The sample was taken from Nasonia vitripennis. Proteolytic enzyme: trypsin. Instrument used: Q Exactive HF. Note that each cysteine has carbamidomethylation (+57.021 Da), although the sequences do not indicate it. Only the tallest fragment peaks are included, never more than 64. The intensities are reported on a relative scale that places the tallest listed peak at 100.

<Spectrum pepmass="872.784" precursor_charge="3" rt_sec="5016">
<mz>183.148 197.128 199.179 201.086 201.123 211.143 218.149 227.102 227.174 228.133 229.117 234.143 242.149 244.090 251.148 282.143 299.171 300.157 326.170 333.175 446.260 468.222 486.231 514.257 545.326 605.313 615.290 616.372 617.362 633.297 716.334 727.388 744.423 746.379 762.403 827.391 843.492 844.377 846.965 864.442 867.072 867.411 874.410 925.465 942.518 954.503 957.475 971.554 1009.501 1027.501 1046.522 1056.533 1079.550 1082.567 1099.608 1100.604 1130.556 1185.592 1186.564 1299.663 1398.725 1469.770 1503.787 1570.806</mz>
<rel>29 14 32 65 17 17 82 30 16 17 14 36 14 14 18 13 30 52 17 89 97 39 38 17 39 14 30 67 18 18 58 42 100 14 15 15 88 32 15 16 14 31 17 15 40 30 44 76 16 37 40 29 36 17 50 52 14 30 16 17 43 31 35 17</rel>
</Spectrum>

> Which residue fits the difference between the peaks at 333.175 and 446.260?
The residue mass of leucine or isoleucine (L/I) is 113.084, which matches the gap of 113.085.

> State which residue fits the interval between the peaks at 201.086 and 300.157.
They sit 99.071 apart, and that matches valine (V) (residue mass 99.068).

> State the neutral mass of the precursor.
2615.330 Da, i.e. (m/z − 1.00728) × 3.

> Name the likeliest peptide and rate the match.
EAVWFLSNVTAGNQQQVQAVIDAK - confident, 99%

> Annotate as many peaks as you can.
744.423 y7 | 446.260 y4 | 333.175 y3 | 843.492 y8 | 218.149 y2 | 971.554 y9 | 616.372 y6 | 201.086 b2 | 300.157 b3 | 1100.604 y10 iso1 | 1099.608 y10 | 1398.725 y13 | 727.388 y7-NH3 | 1046.522 b9 | 468.222 b4-H2O | 545.326 y5 | 486.231 b4 | 1469.770 y14 | 299.171 VQA internal | 615.290 b5-H2O | 633.297 b5 | 1570.806 y15 | 228.133 QV internal | 1082.567 y10-NH3 | 201.123 y2-NH3 | 746.379 b6 | 1130.556 b10-NH3 | 229.117 ID internal | 282.143 b3-H2O

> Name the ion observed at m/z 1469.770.
m/z 1469.770: y14, the last 14 residues (AGNQQQVQAVIDAK), charge 1+.